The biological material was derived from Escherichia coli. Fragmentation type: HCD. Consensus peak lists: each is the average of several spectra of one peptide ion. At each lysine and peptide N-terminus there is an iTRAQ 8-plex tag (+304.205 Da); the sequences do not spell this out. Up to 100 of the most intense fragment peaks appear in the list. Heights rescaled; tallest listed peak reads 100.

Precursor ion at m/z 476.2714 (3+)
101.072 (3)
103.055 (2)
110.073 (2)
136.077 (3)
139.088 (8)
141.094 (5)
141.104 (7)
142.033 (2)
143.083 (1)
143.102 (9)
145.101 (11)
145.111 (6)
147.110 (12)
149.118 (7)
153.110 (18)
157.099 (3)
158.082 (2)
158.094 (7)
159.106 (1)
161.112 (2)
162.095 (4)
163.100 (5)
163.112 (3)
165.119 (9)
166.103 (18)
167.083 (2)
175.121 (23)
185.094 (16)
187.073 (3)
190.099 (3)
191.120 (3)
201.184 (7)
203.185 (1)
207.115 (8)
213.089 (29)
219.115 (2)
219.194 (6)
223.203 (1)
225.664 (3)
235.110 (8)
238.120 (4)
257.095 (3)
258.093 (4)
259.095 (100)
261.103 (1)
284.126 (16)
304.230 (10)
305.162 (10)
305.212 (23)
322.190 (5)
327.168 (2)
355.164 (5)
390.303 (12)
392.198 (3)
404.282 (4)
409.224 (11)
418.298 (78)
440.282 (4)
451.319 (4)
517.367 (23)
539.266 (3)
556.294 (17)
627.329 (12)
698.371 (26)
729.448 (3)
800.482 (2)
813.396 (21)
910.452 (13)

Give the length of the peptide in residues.
10 residues.

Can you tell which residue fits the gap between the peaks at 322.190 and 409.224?
Observed difference: 87.034. Matching residue: serine (S). Residue mass: 87.032.

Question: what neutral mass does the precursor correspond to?
1425.792 Da, where the mass equals 3 times (m/z − 1.00728).

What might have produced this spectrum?
IVPDAAFSFR - 0.99

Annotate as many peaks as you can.
175.121 [y1] | 322.190 [y2] | 409.224 [y3] | 556.294 [y4] | 627.329 [y5] | 698.371 [y6] | 813.396 [y7] | 910.452 [y8] | 418.298 [b1] | 517.367 [b2] | 729.448 [b4] | 800.482 [b5] | 158.094 [y1-NH3] | 305.162 [y2-NH3] | 392.198 [y3-NH3] | 539.266 [y4-NH3] | 390.303 [a1] | 284.126 [internal PDA] | 355.164 [internal PDAA] | 305.212 [whole tag]

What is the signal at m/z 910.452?
m/z 910.452 = y8; the last 8 residues (PDAAFSFR), charge 1+.

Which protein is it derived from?
NAD(P)H-flavin reductase (fre, P0AEN1), residues 23 to 32.